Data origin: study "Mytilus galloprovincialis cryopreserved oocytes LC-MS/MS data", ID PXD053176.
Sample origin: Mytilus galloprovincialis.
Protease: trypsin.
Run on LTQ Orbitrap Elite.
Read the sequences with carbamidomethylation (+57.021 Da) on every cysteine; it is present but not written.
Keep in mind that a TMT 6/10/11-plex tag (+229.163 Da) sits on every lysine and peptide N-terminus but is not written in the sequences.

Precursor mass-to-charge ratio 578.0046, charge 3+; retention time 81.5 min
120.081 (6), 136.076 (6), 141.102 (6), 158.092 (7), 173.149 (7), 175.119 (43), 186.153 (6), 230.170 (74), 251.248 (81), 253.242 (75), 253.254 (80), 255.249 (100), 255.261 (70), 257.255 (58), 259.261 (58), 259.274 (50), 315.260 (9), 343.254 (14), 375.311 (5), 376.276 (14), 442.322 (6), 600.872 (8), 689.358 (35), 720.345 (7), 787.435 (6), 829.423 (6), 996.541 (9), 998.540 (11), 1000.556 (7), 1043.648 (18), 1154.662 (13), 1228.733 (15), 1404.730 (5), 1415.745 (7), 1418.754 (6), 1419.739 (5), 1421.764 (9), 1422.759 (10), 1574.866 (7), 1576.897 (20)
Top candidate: LVKEDGQLTDR
Certainty: 90%
Also possible: n/a
PTMs: only the fixed ones
Explained intensity: 23%
Bond coverage: 5 of 10
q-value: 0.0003
Protein match: Dystroglycan 1 (MGAL_10B011456, A0A8B6CVG1)
Protein positions: 645-655
Taxon: Mytilus galloprovincialis
Observed mass: 1730.992 Da
Fragment matches:
120.081 6 ?
136.076 6 ?
141.102 6 ?
158.092 7 y1-NH3
173.149 7 ?
175.119 43 y1
186.153 6 ?
230.170 74 cleaved tag
251.248 81 ?
253.242 75 ?
253.254 80 ?
255.249 100 ?
255.261 70 ?
257.255 58 ?
259.261 58 ?
259.274 50 ?
315.260 9 a1
343.254 14 b1
375.311 5 ?
376.276 14 ?
442.322 6 b2
600.872 8 ?
689.358 35 y6
720.345 7 ?
787.435 6 ?
829.423 6 ?
996.541 9 ?
998.540 11 ?
1000.556 7 ?
1043.648 18 b5
1154.662 13 ?
1228.733 15 b7
1404.730 5 ?
1415.745 7 ?
1418.754 6 ?
1419.739 5 ?
1421.764 9 ?
1422.759 10 ?
1574.866 7 ?
1576.897 20 ?